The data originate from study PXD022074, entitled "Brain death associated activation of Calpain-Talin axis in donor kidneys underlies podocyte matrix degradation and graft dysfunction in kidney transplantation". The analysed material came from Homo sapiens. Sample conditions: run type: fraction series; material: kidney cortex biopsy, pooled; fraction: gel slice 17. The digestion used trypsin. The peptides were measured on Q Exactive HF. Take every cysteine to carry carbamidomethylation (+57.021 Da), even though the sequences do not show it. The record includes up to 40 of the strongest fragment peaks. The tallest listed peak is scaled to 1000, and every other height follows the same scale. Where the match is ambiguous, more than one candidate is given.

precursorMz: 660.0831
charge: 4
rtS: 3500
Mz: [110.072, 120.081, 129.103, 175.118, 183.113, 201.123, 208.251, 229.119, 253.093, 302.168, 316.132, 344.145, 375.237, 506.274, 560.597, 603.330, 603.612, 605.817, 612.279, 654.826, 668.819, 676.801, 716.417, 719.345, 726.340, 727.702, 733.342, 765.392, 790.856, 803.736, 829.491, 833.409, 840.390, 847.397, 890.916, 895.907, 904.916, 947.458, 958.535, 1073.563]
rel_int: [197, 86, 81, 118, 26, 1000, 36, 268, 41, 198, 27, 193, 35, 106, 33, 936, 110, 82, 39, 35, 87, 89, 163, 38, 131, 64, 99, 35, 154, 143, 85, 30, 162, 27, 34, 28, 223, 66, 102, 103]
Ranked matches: {"DLDIFDRVGHSTAHDEIIPMSIR": "confident, 99%"}
Elemental formula: C114H181N33O37S
Mass error: +0.6 ppm
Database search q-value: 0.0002
Taxon: Homo sapiens
Observed mass: 2636.303 Da
Interpreted peaks:
ion	m/z
a2	201.123
y5	603.330
b2	229.119
b16^2	904.916
y5^2	302.168
Imm-H	110.072
b3	344.145
y6	716.417
b15^2	840.390
y21^3	803.736
y1	175.118
b16^3	603.612
y4	506.274
y9	1073.563
y8	958.535
Imm-F	120.081
y7	829.491
y10^2	605.817
y19^3	727.702
internal HD	253.093
y20^3	765.392
y3	375.237
b15^3	560.597
b16-H2O^2	895.907
internal PMS	316.132